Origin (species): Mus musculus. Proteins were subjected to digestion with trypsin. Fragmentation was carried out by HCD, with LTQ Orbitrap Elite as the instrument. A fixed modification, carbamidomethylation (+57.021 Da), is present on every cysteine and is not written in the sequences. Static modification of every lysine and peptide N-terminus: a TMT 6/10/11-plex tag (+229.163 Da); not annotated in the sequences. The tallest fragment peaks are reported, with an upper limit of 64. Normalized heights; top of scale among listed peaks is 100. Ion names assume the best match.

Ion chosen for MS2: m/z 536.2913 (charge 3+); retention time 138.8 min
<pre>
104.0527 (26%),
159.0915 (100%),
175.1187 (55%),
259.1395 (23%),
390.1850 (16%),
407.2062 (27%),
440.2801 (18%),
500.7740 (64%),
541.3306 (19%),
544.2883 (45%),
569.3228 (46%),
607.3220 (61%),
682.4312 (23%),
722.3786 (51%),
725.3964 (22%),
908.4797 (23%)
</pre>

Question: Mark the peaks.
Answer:
159.09: immonium W
500.77: b(6)^2
607.32: y(5)
175.12: y(1)
569.32: b(3)-17
544.29: b(7)^2
407.21: y(3)
104.05: immonium M
259.14: y(2)-17
440.28: b(2)-17

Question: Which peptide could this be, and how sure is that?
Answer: {"ARELWDSIMTR": "almost certain"}

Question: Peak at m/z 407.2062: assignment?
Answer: The peak at m/z 407.2062 is assigned to y(3), which represents the last 3 residues (MTR), charge 1+.